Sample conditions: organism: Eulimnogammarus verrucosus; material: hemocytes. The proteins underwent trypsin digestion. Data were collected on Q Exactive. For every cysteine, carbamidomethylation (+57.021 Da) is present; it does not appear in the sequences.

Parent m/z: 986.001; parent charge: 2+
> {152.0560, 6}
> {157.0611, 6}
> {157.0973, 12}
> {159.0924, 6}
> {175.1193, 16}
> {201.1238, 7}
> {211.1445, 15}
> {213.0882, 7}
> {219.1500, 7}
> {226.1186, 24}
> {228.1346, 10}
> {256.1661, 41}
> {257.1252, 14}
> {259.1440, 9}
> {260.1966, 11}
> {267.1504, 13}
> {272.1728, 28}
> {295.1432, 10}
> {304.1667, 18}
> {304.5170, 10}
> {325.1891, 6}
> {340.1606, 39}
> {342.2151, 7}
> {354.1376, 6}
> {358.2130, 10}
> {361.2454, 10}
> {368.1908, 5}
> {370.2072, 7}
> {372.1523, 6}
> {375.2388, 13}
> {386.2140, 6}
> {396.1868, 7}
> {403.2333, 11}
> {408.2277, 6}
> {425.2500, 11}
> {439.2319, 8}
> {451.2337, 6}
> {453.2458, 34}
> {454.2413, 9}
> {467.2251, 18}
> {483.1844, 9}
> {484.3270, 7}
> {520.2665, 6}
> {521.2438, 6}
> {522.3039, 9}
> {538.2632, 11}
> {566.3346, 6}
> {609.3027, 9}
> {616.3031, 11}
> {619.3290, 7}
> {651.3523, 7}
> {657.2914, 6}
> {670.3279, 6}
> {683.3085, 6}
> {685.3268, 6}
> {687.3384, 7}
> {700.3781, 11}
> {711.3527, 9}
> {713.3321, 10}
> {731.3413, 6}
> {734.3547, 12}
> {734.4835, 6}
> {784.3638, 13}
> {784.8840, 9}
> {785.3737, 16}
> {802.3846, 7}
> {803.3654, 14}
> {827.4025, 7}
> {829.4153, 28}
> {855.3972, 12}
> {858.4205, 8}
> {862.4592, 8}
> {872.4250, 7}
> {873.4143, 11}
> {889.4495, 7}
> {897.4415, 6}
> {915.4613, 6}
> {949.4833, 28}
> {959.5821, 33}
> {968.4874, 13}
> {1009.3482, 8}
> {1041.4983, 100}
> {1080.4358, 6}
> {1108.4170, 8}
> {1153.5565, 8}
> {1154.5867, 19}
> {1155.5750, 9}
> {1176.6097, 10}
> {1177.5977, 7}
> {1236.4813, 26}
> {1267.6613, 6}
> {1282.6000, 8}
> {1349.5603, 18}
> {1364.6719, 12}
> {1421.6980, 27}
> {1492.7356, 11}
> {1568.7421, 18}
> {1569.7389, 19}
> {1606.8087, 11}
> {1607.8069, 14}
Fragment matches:
| m/z | ion |
|---|---|
| 260.1966 | y2 |
| 361.2454 | y3 |
| 619.3290 | y5 |
| 734.3547 | y6 |
| 862.4592 | y7 |
| 949.4833 | y8 |
| 1176.6097 | y10 |
| 1364.6719 | y12 |
| 1421.6980 | y13 |
| 711.3527 | y13^2 |
| 784.8840 | y14^2 |
| 858.4205 | y15^2 |
| 157.0973 | b2 |
| 256.1661 | b3 |
| 403.2333 | b4 |
| 375.2388 | a4 |
Assignment: VGVFFGGMNISKDEETLK
Est. probability: 0.99
Explained intensity: 18% | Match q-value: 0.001 | Measured neutral mass: 1969.987 Da | Order taken from the database: V1-G2, G7-M8, N9-I10, L17-K18